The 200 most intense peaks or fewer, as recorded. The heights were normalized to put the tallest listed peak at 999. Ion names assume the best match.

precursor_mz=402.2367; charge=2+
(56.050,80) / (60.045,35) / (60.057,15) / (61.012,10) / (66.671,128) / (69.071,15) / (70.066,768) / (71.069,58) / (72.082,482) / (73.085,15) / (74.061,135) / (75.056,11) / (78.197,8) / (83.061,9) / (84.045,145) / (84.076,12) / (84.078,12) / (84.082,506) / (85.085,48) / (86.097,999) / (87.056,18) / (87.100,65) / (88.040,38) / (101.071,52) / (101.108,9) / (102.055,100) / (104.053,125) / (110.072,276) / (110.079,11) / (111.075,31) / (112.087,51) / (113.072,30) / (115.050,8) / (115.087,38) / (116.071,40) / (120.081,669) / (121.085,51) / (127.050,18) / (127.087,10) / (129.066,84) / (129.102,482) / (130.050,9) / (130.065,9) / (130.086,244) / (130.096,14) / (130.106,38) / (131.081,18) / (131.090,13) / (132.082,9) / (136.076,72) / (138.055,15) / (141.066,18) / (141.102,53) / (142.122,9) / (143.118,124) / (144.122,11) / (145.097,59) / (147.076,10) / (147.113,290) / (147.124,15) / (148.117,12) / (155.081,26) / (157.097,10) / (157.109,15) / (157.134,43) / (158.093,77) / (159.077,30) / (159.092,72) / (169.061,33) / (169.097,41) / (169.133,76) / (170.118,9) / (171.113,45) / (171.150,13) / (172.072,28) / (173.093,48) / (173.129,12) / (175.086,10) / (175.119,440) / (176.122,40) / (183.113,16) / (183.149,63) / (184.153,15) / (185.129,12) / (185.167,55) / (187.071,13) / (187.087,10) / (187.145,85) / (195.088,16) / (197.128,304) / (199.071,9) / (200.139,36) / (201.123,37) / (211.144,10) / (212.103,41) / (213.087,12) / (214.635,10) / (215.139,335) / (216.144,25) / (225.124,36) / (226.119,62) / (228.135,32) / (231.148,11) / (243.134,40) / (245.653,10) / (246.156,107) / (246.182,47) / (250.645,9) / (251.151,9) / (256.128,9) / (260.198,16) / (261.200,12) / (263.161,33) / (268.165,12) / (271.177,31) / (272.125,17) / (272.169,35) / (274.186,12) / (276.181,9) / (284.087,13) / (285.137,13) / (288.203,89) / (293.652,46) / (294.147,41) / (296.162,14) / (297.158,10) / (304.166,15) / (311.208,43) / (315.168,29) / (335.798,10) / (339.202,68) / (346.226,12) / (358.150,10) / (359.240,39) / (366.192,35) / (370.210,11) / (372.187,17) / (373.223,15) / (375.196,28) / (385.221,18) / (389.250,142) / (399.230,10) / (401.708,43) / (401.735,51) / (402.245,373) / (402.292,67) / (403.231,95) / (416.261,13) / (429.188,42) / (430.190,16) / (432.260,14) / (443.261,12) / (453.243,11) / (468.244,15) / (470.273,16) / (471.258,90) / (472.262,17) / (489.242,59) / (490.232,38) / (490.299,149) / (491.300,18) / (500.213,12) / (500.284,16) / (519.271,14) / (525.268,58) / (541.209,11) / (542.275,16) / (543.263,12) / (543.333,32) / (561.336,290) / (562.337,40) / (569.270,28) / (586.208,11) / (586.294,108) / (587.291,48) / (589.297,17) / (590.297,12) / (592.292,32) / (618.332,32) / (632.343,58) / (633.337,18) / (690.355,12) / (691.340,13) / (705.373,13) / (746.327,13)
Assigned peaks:
  86.10 Imm-L/I
  175.12 y1+
  215.14 a2+
  561.34 y5+
  490.30 y4+
  84.05 Imm-E-H2O
  389.25 y3+
  74.06 Imm-T
  102.06 a1+
  288.20 y2+
  158.09 y1-NH3+
  87.10 Imm-L/I iso1
  112.09 Imm-R-NH3
  562.34 y5+ iso1
  243.13 b2+
  176.12 y1+ iso1
  225.12 b2-H2O+
  272.17 y5-H2O++
  271.18 y2-NH3+
  216.14 a2+ iso1
  491.30 y4+ iso1
  157.11 y1-H2O+
  296.16 b3-H2O+
  245.65 y4++
Putative IDs:
* EIATTLR (very high, 98%)
Formula: C34H62N10O12 | Monoisotopic mass: 802.4549 Da | Error: +4.9 ppm | Explained intensity: 27% | Protein: PBS lyase HEAT repeat-like domain protein (MXAN_5192, Q1D1X8) | Protein's organism: Myxococcus xanthus | Order not fixed by the main ion series: E1-I2

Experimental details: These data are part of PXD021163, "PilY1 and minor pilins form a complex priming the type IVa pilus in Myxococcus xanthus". The analysed material came from Myxococcus xanthus DK 1622. Experimental condition: strain: DK1622 derivative. The digesting enzyme was trypsin. The instrument was Q Exactive.